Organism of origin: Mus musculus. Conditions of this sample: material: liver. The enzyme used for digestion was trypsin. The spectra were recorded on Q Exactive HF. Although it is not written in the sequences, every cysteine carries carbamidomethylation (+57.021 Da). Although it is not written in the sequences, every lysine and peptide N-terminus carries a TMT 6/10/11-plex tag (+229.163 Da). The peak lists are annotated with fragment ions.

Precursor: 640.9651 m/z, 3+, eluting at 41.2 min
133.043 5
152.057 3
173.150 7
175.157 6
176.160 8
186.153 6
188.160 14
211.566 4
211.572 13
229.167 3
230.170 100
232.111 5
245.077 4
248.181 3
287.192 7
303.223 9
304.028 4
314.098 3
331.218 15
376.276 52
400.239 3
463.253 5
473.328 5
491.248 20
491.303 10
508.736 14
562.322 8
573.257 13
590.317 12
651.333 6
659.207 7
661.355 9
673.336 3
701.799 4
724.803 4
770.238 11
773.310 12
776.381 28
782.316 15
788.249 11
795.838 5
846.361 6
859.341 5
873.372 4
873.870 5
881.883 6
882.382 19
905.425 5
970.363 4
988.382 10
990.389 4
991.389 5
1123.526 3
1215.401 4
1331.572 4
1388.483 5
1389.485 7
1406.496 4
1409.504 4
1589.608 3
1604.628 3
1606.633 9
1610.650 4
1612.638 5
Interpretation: no reliable match